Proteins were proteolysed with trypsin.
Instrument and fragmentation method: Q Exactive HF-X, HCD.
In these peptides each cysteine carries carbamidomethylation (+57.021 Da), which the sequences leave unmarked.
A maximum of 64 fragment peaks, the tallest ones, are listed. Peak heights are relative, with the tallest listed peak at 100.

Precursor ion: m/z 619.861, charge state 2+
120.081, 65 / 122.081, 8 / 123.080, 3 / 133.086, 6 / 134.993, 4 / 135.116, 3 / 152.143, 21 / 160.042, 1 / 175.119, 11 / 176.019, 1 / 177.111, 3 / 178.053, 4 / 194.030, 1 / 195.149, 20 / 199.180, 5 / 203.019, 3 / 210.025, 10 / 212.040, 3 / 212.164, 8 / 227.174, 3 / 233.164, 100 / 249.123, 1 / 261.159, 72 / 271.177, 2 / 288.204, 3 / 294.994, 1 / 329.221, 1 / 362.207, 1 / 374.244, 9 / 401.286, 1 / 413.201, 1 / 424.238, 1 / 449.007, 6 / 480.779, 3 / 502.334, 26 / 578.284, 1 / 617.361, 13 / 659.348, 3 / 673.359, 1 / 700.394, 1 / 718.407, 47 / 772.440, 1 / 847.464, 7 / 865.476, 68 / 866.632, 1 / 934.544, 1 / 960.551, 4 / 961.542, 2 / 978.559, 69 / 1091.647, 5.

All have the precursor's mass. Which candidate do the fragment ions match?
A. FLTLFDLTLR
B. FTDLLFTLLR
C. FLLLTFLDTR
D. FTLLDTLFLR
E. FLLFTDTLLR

Answer: E, FLLFTDTLLR.

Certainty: 99%
Ions assigned: Imm-F at 120.081, y1 at 175.119, int(LL-CO) at 199.180, int(LL) at 227.174, a2 at 233.164, int(FT) at 249.123, b2 at 261.159, y2-NH3 at 271.177, y2 at 288.204, int(LFT) at 362.207, b3 at 374.244, y3 at 401.286, y7-H2O^2 at 424.238, y8-H2O^2 at 480.779, y4 at 502.334, y5 at 617.361, y6-H2O at 700.394, y6 at 718.407, y7-H2O at 847.464, y7 at 865.476, y8-H2O at 960.551, y8-NH3 at 961.542, y8 at 978.559, y9 at 1091.647